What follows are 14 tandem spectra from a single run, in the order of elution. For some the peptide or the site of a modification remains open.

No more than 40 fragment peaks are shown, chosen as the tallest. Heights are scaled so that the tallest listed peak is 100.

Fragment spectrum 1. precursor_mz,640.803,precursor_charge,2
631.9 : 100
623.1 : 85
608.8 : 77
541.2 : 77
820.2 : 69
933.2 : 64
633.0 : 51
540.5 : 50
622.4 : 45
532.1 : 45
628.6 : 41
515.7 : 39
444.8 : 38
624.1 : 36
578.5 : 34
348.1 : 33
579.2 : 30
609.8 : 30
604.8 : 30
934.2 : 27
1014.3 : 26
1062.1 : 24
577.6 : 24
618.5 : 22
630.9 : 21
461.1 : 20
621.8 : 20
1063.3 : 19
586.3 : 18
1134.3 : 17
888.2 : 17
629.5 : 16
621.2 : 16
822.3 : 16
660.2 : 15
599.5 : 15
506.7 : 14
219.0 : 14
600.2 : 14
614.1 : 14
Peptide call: M[Oxidation]AELC[Carbamidomethyl]QQTGVK
Probability: 0.99
Peak labels:
631.9 : 100 p-18(2+)
623.1 : 85 ?
608.8 : 77 ?
541.2 : 77 ?
820.2 : 69 y7
933.2 : 64 y8
633.0 : 51 ?
540.5 : 50 ?
622.4 : 45 ?
532.1 : 45 y5
628.6 : 41 ?
515.7 : 39 ?
444.8 : 38 ?
624.1 : 36 ?
578.5 : 34 ?
348.1 : 33 b3
579.2 : 30 ?
609.8 : 30 ?
604.8 : 30 ?
934.2 : 27 y8 isotope
1014.3 : 26 ?
1062.1 : 24 y9
577.6 : 24 ?
618.5 : 22 ?
630.9 : 21 ?
461.1 : 20 b4
621.8 : 20 ?
1063.3 : 19 y9 isotope
586.3 : 18 ?
1134.3 : 17 b10
888.2 : 17 ?
629.5 : 16 ?
621.2 : 16 b5
822.3 : 16 ?
660.2 : 15 y6
599.5 : 15 ?
506.7 : 14 ?
219.0 : 14 b2
600.2 : 14 ?
614.1 : 14 ?

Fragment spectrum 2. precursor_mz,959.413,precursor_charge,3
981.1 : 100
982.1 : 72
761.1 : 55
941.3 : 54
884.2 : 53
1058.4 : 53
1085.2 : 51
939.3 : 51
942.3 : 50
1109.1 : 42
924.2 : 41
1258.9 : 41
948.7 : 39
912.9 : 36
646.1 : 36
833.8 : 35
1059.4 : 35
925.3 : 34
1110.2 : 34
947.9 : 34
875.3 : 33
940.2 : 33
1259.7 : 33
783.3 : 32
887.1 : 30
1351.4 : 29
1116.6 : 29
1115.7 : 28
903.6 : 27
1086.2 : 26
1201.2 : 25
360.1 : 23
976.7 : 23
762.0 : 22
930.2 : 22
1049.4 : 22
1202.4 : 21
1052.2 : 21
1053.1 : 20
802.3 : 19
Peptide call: SQEEQERPSSDYETTGAGYDSAQGQR
Probability: 0.99
Peak labels:
981.1 : 100 y9
982.1 : 72 y9 isotope
761.1 : 55 y7
941.3 : 54 ?
884.2 : 53 b15(2+)
1058.4 : 53 b19(2+)
1085.2 : 51 ?
939.3 : 51 b17-18(2+)
942.3 : 50 ?
1109.1 : 42 y11
924.2 : 41 y8
1258.9 : 41 b23(2+)
948.7 : 39 b17(2+)
912.9 : 36 b16(2+)
646.1 : 36 y6
833.8 : 35 b14(2+)
1059.4 : 35 ?
925.3 : 34 ?
1110.2 : 34 y11 isotope
947.9 : 34 ?
875.3 : 33 b15-18(2+)
940.2 : 33 ?
1259.7 : 33 ?
783.3 : 32 b13(2+)
887.1 : 30 b7
1351.4 : 29 b25(2+)
1116.6 : 29 ?
1115.7 : 28 b20(2+)
903.6 : 27 y17(2+) or b16-18(2+)
1086.2 : 26 ?
1201.2 : 25 ?
360.1 : 23 y3
976.7 : 23 b18(2+)
762.0 : 22 y7 isotope
930.2 : 22 y25(3+)
1049.4 : 22 b19-18(2+)
1202.4 : 21 ?
1052.2 : 21 y10
1053.1 : 20 ?
802.3 : 19 y15(2+)

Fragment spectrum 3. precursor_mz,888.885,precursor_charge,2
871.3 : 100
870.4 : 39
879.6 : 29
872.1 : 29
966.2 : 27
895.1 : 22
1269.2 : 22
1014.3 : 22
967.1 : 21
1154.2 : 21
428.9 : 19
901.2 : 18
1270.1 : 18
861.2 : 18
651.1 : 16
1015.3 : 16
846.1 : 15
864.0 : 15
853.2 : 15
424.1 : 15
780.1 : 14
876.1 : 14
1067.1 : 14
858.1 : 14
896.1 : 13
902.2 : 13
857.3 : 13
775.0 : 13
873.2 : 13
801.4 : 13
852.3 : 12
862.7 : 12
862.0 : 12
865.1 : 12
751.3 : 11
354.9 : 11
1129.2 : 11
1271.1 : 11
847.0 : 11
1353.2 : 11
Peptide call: SSTTMDSTADENLNYK
Probability: 0.99
Peak labels:
871.3 : 100 ?
870.4 : 39 ?
879.6 : 29 p-18(2+)
872.1 : 29 ?
966.2 : 27 y8
895.1 : 22 y7
1269.2 : 22 y11
1014.3 : 22 ?
967.1 : 21 y8 isotope
1154.2 : 21 y10
428.9 : 19 ?
901.2 : 18 ?
1270.1 : 18 y11 isotope
861.2 : 18 ?
651.1 : 16 y5
1015.3 : 16 ?
846.1 : 15 ?
864.0 : 15 b9-18
853.2 : 15 ?
424.1 : 15 y3
780.1 : 14 y6
876.1 : 14 ?
1067.1 : 14 y9
858.1 : 14 ?
896.1 : 13 y7 isotope
902.2 : 13 ?
857.3 : 13 ?
775.0 : 13 ?
873.2 : 13 ?
801.4 : 13 ?
852.3 : 12 ?
862.7 : 12 ?
862.0 : 12 ?
865.1 : 12 ?
751.3 : 11 y13(2+)
354.9 : 11 ?
1129.2 : 11 ?
1271.1 : 11 ?
847.0 : 11 ?
1353.2 : 11 b13

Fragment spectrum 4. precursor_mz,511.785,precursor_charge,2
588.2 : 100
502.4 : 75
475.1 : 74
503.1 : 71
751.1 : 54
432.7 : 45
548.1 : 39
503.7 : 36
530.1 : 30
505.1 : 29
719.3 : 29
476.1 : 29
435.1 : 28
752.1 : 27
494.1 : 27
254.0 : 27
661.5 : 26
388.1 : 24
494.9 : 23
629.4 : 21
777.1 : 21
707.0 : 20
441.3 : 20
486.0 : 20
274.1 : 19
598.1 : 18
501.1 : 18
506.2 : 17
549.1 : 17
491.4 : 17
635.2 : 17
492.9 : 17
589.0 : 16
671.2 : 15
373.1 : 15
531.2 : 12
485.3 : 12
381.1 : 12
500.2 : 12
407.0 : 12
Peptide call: GTIYLSNVR
Probability: 0.99
Peak labels:
588.2 : 100 y5
502.4 : 75 p-18(2+)
475.1 : 74 y4
503.1 : 71 ?
751.1 : 54 y6
432.7 : 45 y7(2+)
548.1 : 39 b5
503.7 : 36 ?
530.1 : 30 b5-18
505.1 : 29 ?
719.3 : 29 ?
476.1 : 29 y4 isotope
435.1 : 28 b4
752.1 : 27 y6 isotope
494.1 : 27 ?
254.0 : 27 b3-18
661.5 : 26 ?
388.1 : 24 y3
494.9 : 23 ?
629.4 : 21 ?
777.1 : 21 ?
707.0 : 20 ?
441.3 : 20 ?
486.0 : 20 ?
274.1 : 19 y2
598.1 : 18 ?
501.1 : 18 ?
506.2 : 17 ?
549.1 : 17 b5 isotope
491.4 : 17 ?
635.2 : 17 b6
492.9 : 17 ?
589.0 : 16 y5 isotope
671.2 : 15 ?
373.1 : 15 ?
531.2 : 12 b5-18 isotope
485.3 : 12 ?
381.1 : 12 ?
500.2 : 12 ?
407.0 : 12 ?

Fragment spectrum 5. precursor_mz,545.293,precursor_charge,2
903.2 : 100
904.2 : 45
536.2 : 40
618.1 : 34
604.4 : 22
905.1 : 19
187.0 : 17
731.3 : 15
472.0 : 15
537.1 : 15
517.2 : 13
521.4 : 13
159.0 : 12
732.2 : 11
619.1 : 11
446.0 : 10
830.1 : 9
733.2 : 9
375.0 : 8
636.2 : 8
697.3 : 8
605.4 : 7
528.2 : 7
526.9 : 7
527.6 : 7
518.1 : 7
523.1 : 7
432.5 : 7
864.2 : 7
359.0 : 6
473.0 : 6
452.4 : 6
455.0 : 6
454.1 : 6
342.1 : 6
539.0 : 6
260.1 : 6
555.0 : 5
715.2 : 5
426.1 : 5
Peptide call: SVGDLTAADLK
Probability: 0.99
Peak labels:
903.2 : 100 y9
904.2 : 45 y9 isotope
536.2 : 40 p-18(2+)
618.1 : 34 y6
604.4 : 22 ?
905.1 : 19 ?
187.0 : 17 b2
731.3 : 15 y7
472.0 : 15 b5
537.1 : 15 ?
517.2 : 13 y5
521.4 : 13 ?
159.0 : 12 a2
732.2 : 11 ?
619.1 : 11 y6 isotope
446.0 : 10 y4
830.1 : 9 b9
733.2 : 9 ?
375.0 : 8 y3
636.2 : 8 ?
697.3 : 8 b8-18
605.4 : 7 ?
528.2 : 7 ?
526.9 : 7 ?
527.6 : 7 ?
518.1 : 7 ?
523.1 : 7 ?
432.5 : 7 ?
864.2 : 7 ?
359.0 : 6 b4
473.0 : 6 b5 isotope
452.4 : 6 ?
455.0 : 6 ?
454.1 : 6 b5-18
342.1 : 6 ?
539.0 : 6 ?
260.1 : 6 y2
555.0 : 5 b6-18
715.2 : 5 b8
426.1 : 5 ?

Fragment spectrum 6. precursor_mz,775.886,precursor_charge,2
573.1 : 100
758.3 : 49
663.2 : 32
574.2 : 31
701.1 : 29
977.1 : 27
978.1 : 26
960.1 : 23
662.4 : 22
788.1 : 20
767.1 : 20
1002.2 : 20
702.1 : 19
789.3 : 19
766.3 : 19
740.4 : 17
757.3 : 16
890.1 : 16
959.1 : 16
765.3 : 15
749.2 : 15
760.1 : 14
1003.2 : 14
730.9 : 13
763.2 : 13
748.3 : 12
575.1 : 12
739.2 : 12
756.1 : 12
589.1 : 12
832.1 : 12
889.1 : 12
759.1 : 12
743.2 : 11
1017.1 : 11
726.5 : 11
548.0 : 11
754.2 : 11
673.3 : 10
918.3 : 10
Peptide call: ILFC[Carbamidomethyl]QTSPASAEAR
Probability: 0.90
Peak labels:
573.1 : 100 ?
758.3 : 49 ?
663.2 : 32 y12(2+)
574.2 : 31 ?
701.1 : 29 y7
977.1 : 27 ?
978.1 : 26 ?
960.1 : 23 ?
662.4 : 22 ?
788.1 : 20 y8
767.1 : 20 ?
1002.2 : 20 ?
702.1 : 19 ?
789.3 : 19 ?
766.3 : 19 ?
740.4 : 17 ?
757.3 : 16 ?
890.1 : 16 ?
959.1 : 16 ?
765.3 : 15 ?
749.2 : 15 ?
760.1 : 14 ?
1003.2 : 14 ?
730.9 : 13 ?
763.2 : 13 b6
748.3 : 12 ?
575.1 : 12 ?
739.2 : 12 ?
756.1 : 12 ?
589.1 : 12 ?
832.1 : 12 ?
889.1 : 12 y9
759.1 : 12 ?
743.2 : 11 ?
1017.1 : 11 y10
726.5 : 11 ?
548.0 : 11 ?
754.2 : 11 ?
673.3 : 10 ?
918.3 : 10 ?

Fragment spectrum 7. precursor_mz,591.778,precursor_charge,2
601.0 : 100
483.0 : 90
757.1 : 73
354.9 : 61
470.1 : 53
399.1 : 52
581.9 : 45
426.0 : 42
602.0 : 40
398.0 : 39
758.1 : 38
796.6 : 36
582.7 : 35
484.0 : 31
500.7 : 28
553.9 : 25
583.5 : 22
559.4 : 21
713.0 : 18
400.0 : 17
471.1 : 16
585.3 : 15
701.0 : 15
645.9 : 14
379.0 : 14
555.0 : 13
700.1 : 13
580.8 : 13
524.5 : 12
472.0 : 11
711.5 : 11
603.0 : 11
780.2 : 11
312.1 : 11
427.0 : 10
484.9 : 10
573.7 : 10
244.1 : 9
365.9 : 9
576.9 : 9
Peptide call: [Gln->pyro-Glu]-QAGWGVMASHR
Probability: 0.99
Peak labels:
601.0 : 100 y5
483.0 : 90 b5
757.1 : 73 y7
354.9 : 61 ?
470.1 : 53 y4
399.1 : 52 y3
581.9 : 45 b6
426.0 : 42 b4
602.0 : 40 y5 isotope
398.0 : 39 ?
758.1 : 38 y7 isotope
796.6 : 36 ?
582.7 : 35 ?
484.0 : 31 b5 isotope
500.7 : 28 y9(2+)
553.9 : 25 ?
583.5 : 22 ?
559.4 : 21 ?
713.0 : 18 b7
400.0 : 17 y3 isotope
471.1 : 16 y4 isotope
585.3 : 15 ?
701.0 : 15 ?
645.9 : 14 ?
379.0 : 14 y7(2+)
555.0 : 13 ?
700.1 : 13 y6
580.8 : 13 ?
524.5 : 12 ?
472.0 : 11 ?
711.5 : 11 ?
603.0 : 11 ?
780.2 : 11 ?
312.1 : 11 y2
427.0 : 10 b4 isotope
484.9 : 10 ?
573.7 : 10 ?
244.1 : 9 ?
365.9 : 9 ?
576.9 : 9 ?

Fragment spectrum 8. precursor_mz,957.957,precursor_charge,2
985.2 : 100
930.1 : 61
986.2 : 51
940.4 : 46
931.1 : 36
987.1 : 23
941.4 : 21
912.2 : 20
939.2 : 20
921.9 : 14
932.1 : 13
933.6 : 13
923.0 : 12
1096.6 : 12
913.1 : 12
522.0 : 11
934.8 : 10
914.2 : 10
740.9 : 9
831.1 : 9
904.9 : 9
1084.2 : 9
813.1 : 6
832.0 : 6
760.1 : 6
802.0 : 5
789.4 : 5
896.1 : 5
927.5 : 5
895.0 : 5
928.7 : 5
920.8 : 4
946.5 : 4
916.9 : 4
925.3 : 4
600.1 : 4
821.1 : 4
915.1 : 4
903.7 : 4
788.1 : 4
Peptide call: AAQC[Carbamidomethyl]TADLVPQC[Carbamidomethyl]PDQLK
Probability: 0.90
Peak labels:
985.2 : 100 y8
930.1 : 61 b9
986.2 : 51 y8 isotope
940.4 : 46 ?
931.1 : 36 b9 isotope
987.1 : 23 ?
941.4 : 21 ?
912.2 : 20 b9-18
939.2 : 20 ?
921.9 : 14 ?
932.1 : 13 ?
933.6 : 13 ?
923.0 : 12 ?
1096.6 : 12 ?
913.1 : 12 ?
522.0 : 11 ?
934.8 : 10 ?
914.2 : 10 ?
740.9 : 9 ?
831.1 : 9 b8
904.9 : 9 ?
1084.2 : 9 y9
813.1 : 6 b8-18
832.0 : 6 b8 isotope
760.1 : 6 y6
802.0 : 5 ?
789.4 : 5 ?
896.1 : 5 ?
927.5 : 5 ?
895.0 : 5 ?
928.7 : 5 ?
920.8 : 4 ?
946.5 : 4 ?
916.9 : 4 ?
925.3 : 4 ?
600.1 : 4 y5
821.1 : 4 ?
915.1 : 4 ?
903.7 : 4 ?
788.1 : 4 ?

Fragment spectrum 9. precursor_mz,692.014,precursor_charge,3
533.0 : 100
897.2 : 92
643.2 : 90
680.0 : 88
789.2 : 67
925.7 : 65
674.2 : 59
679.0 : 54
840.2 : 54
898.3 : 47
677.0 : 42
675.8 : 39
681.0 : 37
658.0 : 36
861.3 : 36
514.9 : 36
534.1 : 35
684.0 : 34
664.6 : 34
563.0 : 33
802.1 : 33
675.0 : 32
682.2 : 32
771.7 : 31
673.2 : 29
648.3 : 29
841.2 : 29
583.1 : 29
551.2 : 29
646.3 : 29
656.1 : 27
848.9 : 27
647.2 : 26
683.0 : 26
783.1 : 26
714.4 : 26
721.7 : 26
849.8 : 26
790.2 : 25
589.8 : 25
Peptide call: YKDGVLIAADMGGSYGSTLR
Probability: 0.80
Not ruled out: YKDGVLLAADMGGSYGSTLR (0.10)
Peak labels (top candidate):
533.0 : 100 y5
897.2 : 92 y9
643.2 : 90 y13(2+)
680.0 : 88 ?
789.2 : 67 b7
925.7 : 65 ?
674.2 : 59 ?
679.0 : 54 ?
840.2 : 54 y8
898.3 : 47 y9 isotope
677.0 : 42 ?
675.8 : 39 ?
681.0 : 37 ?
658.0 : 36 ?
861.3 : 36 ?
514.9 : 36 ?
534.1 : 35 y5 isotope
684.0 : 34 ?
664.6 : 34 ?
563.0 : 33 b5
802.1 : 33 ?
675.0 : 32 ?
682.2 : 32 ?
771.7 : 31 ?
673.2 : 29 ?
648.3 : 29 ?
841.2 : 29 y8 isotope
583.1 : 29 ?
551.2 : 29 ?
646.3 : 29 b13(2+)
656.1 : 27 ?
848.9 : 27 ?
647.2 : 26 ?
683.0 : 26 ?
783.1 : 26 y7
714.4 : 26 ?
721.7 : 26 ?
849.8 : 26 ?
790.2 : 25 b7 isotope
589.8 : 25 ?

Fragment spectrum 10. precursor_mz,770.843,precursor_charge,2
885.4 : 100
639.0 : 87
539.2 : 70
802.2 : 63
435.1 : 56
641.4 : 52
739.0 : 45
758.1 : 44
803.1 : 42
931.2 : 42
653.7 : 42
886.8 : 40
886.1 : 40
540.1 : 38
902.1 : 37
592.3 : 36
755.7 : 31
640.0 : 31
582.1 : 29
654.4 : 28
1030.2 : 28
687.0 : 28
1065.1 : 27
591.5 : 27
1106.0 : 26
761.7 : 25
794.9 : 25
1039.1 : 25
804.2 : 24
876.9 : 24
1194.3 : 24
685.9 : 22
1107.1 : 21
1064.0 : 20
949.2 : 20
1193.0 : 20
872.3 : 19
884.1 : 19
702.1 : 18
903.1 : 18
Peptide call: AYLEDFYGFC[Carbamidomethyl]QK
Probability: 0.99
Peak labels:
885.4 : 100 ?
639.0 : 87 y5
539.2 : 70 ?
802.2 : 63 y6
435.1 : 56 y3
641.4 : 52 ?
739.0 : 45 b6
758.1 : 44 ?
803.1 : 42 y6 isotope
931.2 : 42 ?
653.7 : 42 y10(2+)
886.8 : 40 ?
886.1 : 40 ?
540.1 : 38 ?
902.1 : 37 b7
592.3 : 36 b5
755.7 : 31 ?
640.0 : 31 y5 isotope
582.1 : 29 y4
654.4 : 28 ?
1030.2 : 28 ?
687.0 : 28 ?
1065.1 : 27 ?
591.5 : 27 ?
1106.0 : 26 b9
761.7 : 25 p-18(2+)
794.9 : 25 ?
1039.1 : 25 ?
804.2 : 24 ?
876.9 : 24 ?
1194.3 : 24 ?
685.9 : 22 ?
1107.1 : 21 b9 isotope
1064.0 : 20 ?
949.2 : 20 y7
1193.0 : 20 ?
872.3 : 19 ?
884.1 : 19 b7-18
702.1 : 18 ?
903.1 : 18 b7 isotope

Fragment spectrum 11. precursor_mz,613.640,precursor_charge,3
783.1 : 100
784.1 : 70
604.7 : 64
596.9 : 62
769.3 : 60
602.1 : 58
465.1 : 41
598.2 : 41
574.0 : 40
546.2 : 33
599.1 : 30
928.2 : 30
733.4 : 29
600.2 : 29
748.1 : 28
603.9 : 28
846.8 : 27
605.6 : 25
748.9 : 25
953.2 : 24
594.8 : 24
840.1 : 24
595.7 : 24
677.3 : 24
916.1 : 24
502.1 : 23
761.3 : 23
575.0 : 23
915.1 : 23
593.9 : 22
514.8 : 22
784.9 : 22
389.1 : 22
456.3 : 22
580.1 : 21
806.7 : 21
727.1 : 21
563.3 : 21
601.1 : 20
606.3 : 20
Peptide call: TPLMQEDIYNM[Oxidation]LVQK
Probability: 0.60
Peak labels:
783.1 : 100 b13(2+)
784.1 : 70 ?
604.7 : 64 ?
596.9 : 62 ?
769.3 : 60 ?
602.1 : 58 ?
465.1 : 41 b8(2+)
598.2 : 41 ?
574.0 : 40 ?
546.2 : 33 b9(2+)
599.1 : 30 ?
928.2 : 30 b8
733.4 : 29 b12(2+)
600.2 : 29 ?
748.1 : 28 ?
603.9 : 28 ?
846.8 : 27 b14(2+)
605.6 : 25 ?
748.9 : 25 ?
953.2 : 24 ?
594.8 : 24 ?
840.1 : 24 ?
595.7 : 24 ?
677.3 : 24 b11(2+)
916.1 : 24 ?
502.1 : 23 ?
761.3 : 23 ?
575.0 : 23 ?
915.1 : 23 ?
593.9 : 22 ?
514.8 : 22 ?
784.9 : 22 ?
389.1 : 22 ?
456.3 : 22 ?
580.1 : 21 ?
806.7 : 21 ?
727.1 : 21 ?
563.3 : 21 ?
601.1 : 20 ?
606.3 : 20 ?

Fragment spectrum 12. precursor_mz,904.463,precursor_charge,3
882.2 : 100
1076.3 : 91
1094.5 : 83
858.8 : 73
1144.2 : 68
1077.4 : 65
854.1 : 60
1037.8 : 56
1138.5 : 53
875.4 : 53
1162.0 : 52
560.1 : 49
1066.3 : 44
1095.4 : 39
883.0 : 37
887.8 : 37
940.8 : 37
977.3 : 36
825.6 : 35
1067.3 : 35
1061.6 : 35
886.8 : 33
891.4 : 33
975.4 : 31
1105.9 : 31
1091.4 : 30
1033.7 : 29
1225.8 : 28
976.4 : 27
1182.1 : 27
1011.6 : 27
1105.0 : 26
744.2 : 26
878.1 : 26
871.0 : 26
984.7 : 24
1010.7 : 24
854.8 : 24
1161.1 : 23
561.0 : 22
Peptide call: TTNLPHMLPSEEAFAAAVSALGIENK
Probability: 0.90
Peak labels:
882.2 : 100 ?
1076.3 : 91 b21(2+)
1094.5 : 83 ?
858.8 : 73 ?
1144.2 : 68 ?
1077.4 : 65 ?
854.1 : 60 y17(2+)
1037.8 : 56 ?
1138.5 : 53 ?
875.4 : 53 ?
1162.0 : 52 b23(2+)
560.1 : 49 y5
1066.3 : 44 ?
1095.4 : 39 ?
883.0 : 37 ?
887.8 : 37 ?
940.8 : 37 b18(2+)
977.3 : 36 ?
825.6 : 35 ?
1067.3 : 35 ?
1061.6 : 35 ?
886.8 : 33 ?
891.4 : 33 b17(2+)
975.4 : 31 ?
1105.9 : 31 ?
1091.4 : 30 ?
1033.7 : 29 ?
1225.8 : 28 ?
976.4 : 27 ?
1182.1 : 27 ?
1011.6 : 27 ?
1105.0 : 26 b22(2+)
744.2 : 26 y7
878.1 : 26 ?
871.0 : 26 y25(3+)
984.7 : 24 b19(2+)
1010.7 : 24 ?
854.8 : 24 ?
1161.1 : 23 ?
561.0 : 22 y5 isotope

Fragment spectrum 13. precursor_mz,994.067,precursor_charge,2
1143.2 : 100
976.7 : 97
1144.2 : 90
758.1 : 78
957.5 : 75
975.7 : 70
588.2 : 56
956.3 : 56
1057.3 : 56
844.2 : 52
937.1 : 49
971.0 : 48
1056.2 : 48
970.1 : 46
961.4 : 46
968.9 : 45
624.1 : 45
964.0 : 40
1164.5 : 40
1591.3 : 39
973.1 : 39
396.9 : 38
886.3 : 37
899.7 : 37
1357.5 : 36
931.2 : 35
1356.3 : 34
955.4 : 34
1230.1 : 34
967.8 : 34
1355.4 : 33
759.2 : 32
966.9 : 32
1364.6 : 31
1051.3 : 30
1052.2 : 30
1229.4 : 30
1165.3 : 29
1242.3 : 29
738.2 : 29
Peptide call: LFASNVLVSGLQGLGAEIAK
Probability: 0.80
Not ruled out: LFASNVLVSGIQGLGAEIAK (0.10)
Peak labels (top candidate):
1143.2 : 100 y12
976.7 : 97 ?
1144.2 : 90 y12 isotope
758.1 : 78 y8
957.5 : 75 ?
975.7 : 70 ?
588.2 : 56 y6
956.3 : 56 ?
1057.3 : 56 ?
844.2 : 52 b8
937.1 : 49 ?
971.0 : 48 ?
1056.2 : 48 y11
970.1 : 46 ?
961.4 : 46 ?
968.9 : 45 ?
624.1 : 45 ?
964.0 : 40 ?
1164.5 : 40 ?
1591.3 : 39 ?
973.1 : 39 ?
396.9 : 38 ?
886.3 : 37 y9
899.7 : 37 ?
1357.5 : 36 ?
931.2 : 35 b9
1356.3 : 34 y14 isotope
955.4 : 34 ?
1230.1 : 34 ?
967.8 : 34 ?
1355.4 : 33 y14
759.2 : 32 y8 isotope
966.9 : 32 ?
1364.6 : 31 ?
1051.3 : 30 ?
1052.2 : 30 ?
1229.4 : 30 b12
1165.3 : 29 ?
1242.3 : 29 y13
738.2 : 29 ?

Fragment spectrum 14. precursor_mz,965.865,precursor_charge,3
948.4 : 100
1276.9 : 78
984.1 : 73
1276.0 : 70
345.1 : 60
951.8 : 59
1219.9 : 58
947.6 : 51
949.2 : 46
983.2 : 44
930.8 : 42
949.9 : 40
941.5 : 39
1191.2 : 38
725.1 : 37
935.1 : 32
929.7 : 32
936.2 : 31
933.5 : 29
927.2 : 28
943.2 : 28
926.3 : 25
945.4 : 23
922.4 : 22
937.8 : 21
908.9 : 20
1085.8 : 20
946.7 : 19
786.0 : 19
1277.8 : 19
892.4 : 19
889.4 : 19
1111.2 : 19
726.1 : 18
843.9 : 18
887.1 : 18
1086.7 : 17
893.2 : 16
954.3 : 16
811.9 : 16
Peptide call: LFSDYVPNPVLVIIDVQPEELGIPTK
Probability: 0.60
Peak labels:
948.4 : 100 ?
1276.9 : 78 ?
984.1 : 73 ?
1276.0 : 70 b23(2+)
345.1 : 60 y3
951.8 : 59 ?
1219.9 : 58 b22(2+)
947.6 : 51 ?
949.2 : 46 ?
983.2 : 44 y9
930.8 : 42 ?
949.9 : 40 ?
941.5 : 39 ?
1191.2 : 38 b21(2+)
725.1 : 37 b6
935.1 : 32 ?
929.7 : 32 ?
936.2 : 31 ?
933.5 : 29 ?
927.2 : 28 ?
943.2 : 28 ?
926.3 : 25 ?
945.4 : 23 ?
922.4 : 22 ?
937.8 : 21 ?
908.9 : 20 ?
1085.8 : 20 y20(2+)
946.7 : 19 ?
786.0 : 19 b14(2+)
1277.8 : 19 ?
892.4 : 19 ?
889.4 : 19 ?
1111.2 : 19 y10
726.1 : 18 b6 isotope
843.9 : 18 b15(2+)
887.1 : 18 ?
1086.7 : 17 ?
893.2 : 16 ?
954.3 : 16 ?
811.9 : 16 ?

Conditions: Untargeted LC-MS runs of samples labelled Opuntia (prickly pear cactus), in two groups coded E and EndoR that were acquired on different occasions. Peptides were generated by digestion with trypsin. Fragmentation method: CID. The fragment scans are low resolution (about ±0.5 m/z).